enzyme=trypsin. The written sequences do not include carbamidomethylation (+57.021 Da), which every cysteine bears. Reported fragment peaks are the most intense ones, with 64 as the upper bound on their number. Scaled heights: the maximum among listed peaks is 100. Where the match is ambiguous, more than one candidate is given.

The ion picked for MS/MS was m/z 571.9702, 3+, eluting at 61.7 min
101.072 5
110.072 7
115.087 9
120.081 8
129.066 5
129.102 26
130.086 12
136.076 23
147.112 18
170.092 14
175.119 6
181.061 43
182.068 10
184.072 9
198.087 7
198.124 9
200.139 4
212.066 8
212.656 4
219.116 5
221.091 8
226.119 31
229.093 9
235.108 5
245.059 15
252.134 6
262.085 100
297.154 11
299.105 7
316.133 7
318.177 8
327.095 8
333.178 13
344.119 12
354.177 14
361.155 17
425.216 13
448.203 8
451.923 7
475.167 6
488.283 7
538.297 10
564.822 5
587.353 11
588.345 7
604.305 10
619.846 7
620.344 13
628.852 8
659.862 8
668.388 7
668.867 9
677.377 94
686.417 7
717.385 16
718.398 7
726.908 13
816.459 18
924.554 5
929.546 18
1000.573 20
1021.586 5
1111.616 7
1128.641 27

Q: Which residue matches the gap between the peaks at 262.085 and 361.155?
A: The spacing comes out at 99.070. That corresponds to valine (V), residue mass 99.068.

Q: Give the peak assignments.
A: y1 +K = 147.112 | y3 +GE = 333.178 | y4 +D = 448.203 | y5 +R = 604.305 | y6 +I = 717.385 | y7 +V = 816.459 | y8 +L = 929.546 | y9 +A = 1000.573 | y10 +Q = 1128.641 | y10++ = 564.822 | y11++ +Q = 628.852 | y12++ +P = 677.377 | y12+++ = 451.923 | y13++ +V = 726.908 | b2 +NM(ox) = 262.085 | b3 +V = 361.155 | y1-H2O = 129.102 | y1-NH3 = 130.086 | y10-NH3 = 1111.616 | y11-H2O++ = 619.846 | y11-NH3++ = 620.344 | y12-NH3++ = 668.867 | y13-NH3++ = 718.398 | b2-CH4SO = 198.087 | b2-NH3 = 245.059 | b3-CH4SO = 297.154 | internal PQ-CO = 198.124 | internal PQ = 226.119 | internal PQQ = 354.177 | internal PQQA = 425.216 | internal PQQAL = 538.297 | Imm-Q = 101.072

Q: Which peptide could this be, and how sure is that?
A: NM(ox)VPQQALVIRDGEK [secure, 99%]